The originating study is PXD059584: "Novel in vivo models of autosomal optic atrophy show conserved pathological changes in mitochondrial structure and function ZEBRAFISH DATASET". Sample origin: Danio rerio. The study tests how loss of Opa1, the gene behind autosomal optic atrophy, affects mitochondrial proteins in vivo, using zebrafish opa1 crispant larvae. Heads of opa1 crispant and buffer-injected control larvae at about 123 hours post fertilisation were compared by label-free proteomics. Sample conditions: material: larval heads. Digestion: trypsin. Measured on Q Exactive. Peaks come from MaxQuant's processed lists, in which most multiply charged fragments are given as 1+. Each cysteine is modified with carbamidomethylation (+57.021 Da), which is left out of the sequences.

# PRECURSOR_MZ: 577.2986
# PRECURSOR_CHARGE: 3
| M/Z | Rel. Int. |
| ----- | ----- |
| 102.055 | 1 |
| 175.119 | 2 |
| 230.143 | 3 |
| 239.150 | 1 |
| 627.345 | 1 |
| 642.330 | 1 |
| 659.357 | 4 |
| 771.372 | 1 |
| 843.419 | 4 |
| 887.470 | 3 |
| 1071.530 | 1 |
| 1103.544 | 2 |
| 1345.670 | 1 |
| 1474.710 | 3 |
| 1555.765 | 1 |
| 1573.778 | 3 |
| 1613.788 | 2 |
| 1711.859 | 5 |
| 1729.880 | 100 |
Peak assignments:
175.119 y1
230.143 y3++
659.357 y5
887.470 y7
1103.544 y9
1345.670 y11
1474.710 y12
627.345 b5
843.419 b7
1071.530 b9
1555.765 b13
642.330 y5-NH3
771.372 y6-NH3
1613.788 y13-NH3
239.150 b2-NH3
1729.880 parent
102.055 E immonium
First choice: VRELESEVEAEQRR (confidence 0.80); else VRELESEIDAEQRR (confidence 0.20)
Neutral mass: 1728.874 Da